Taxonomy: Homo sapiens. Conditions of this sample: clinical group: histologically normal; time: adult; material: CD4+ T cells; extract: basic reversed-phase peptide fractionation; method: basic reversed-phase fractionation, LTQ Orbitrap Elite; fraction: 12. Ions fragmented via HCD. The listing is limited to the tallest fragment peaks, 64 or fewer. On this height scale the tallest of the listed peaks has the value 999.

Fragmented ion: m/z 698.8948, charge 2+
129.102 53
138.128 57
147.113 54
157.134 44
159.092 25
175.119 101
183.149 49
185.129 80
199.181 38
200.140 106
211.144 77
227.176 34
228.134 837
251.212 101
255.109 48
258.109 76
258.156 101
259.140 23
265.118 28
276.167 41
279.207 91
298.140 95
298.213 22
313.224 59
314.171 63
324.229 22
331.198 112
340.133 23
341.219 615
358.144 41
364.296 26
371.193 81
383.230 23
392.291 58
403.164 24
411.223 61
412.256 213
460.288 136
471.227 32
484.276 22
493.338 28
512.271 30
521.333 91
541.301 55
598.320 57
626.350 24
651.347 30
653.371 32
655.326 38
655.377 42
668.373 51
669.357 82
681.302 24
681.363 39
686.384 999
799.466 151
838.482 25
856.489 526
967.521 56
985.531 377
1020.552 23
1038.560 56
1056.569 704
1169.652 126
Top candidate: (+43.01)-AIIAEGIPEALTR
Confidence: confident, 99%
Alternatives: none
Modifications: carbamylation on the N-terminus
Elemental formula: C61H105N17O20
Monoisotopic mass: 1395.7722 Da
Error: +2.1 ppm
Intensity explained: 84%
Cleavages seen: 9 of 12
From protein: ATP-citrate synthase (ACLY, P53396)
Neutral mass: 1395.775 Da
Stretches of unproven order: A1-I2, P8-E9, A10-L11
Annotation: 157.13 (internal IA-CO); 175.12 (y(1)); 183.15 (internal IP-CO); 185.13 (internal IA); 199.18 (internal II-CO); 200.14 (a(2)); 211.14 (internal IP); 227.18 (internal II); 228.13 (b(2)); 258.11 (internal AEG); 258.16 (y(2)-H2O); 259.14 (y(2)-NH3); 276.17 (y(2)); 298.14 (internal PEA); 298.21 (internal IIA); 313.22 (a(3)); 314.17 (internal IAE); 341.22 (b(3)); 371.19 (internal IAEG); 411.22 (internal IPEA); 412.26 (b(4)); 460.29 (y(4)); 512.27 (internal PEALT); 541.30 (b(5)); 598.32 (b(6)); 668.37 (y(6)-H2O); 669.36 (y(6)-NH3); 686.38 (y(6)); 799.47 (y(7)); 838.48 (y(8)-H2O); 856.49 (y(8)); 967.52 (y(9)-H2O); 985.53 (y(9)); 1038.56 (y(10)-H2O); 1056.57 (y(10)); 1169.65 (y(11))